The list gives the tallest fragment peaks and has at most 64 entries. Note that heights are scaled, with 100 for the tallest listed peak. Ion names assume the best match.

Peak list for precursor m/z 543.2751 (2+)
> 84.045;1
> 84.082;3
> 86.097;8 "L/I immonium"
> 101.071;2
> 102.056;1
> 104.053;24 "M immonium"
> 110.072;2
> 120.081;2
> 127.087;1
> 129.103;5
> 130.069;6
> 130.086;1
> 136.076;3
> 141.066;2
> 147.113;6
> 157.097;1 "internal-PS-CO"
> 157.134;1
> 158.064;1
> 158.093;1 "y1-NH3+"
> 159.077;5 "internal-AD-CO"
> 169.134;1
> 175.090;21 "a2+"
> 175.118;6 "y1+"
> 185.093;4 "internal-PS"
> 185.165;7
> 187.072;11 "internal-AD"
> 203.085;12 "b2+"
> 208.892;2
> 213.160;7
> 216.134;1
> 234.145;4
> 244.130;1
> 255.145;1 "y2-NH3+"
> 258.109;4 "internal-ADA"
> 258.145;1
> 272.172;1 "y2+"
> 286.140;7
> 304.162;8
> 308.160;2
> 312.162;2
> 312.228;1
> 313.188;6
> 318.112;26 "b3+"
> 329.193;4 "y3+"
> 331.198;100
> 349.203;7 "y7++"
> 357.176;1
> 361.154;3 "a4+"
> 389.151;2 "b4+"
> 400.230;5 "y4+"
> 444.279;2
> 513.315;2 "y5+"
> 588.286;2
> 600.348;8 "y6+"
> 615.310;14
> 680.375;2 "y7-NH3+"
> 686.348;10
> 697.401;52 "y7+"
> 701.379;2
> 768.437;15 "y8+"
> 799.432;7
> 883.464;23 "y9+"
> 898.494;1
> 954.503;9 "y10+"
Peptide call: MADAPSIAGPR - 99%
PTMs: none; Calculated monoisotopic mass: 1084.5335 Da; Explained intensity: 53%; Backbone bonds with an ion: 10 of 10; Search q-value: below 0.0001

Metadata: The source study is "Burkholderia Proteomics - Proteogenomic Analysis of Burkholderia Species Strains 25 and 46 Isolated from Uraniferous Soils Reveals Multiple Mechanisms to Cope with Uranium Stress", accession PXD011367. The specimen is from Burkholderia sp. H5.7(2011). Conditions of this sample: strain: SRS-46; genome: SAMN08567954; material: cells; treatment: untreated (no uranium); dose: 0 µM uranium; time: 1 day; medium: 4 M medium with 0.04% yeast extract. Proteolytic enzyme: trypsin. The instrument was Q Exactive.